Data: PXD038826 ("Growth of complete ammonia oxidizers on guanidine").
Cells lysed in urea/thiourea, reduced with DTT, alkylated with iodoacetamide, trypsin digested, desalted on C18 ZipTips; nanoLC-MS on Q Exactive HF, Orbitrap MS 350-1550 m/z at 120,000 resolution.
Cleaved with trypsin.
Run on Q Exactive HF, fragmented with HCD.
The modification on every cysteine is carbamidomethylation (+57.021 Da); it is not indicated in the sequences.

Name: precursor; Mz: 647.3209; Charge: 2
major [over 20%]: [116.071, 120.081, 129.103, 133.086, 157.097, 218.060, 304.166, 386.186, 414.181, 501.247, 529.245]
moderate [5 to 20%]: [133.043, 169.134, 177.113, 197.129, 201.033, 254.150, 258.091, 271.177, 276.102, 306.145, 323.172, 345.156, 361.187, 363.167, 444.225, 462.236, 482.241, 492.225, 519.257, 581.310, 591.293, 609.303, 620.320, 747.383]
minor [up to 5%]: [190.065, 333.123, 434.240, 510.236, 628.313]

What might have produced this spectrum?
[+43.0058]-LFGTGFVPVGCP [good]

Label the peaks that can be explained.
mz,ion
116.071,y1
120.081,imm(F)
414.181,y4-H2O
129.103,a1
501.247,b5-H2O
529.245,y5
157.097,b1
218.060,internal-GC
304.166,b2
133.043,imm(C(cam))
361.187,b3
169.134,internal-VP-CO
197.129,internal-VP
444.225,b4-H2O
254.150,internal-PVG
276.102,y2
747.383,b7-H2O
462.236,b4
519.257,b5
306.145,internal-FGT
258.091,y2-H2O
363.167,internal-FGTG
333.123,y3
434.240,a4
190.065,internal-GC-CO
628.313,y6

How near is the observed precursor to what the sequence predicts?
The m/z calculates to 647.3184, so the error is +3.8 ppm.

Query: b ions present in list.
b1, b2, b3, b4 and b5.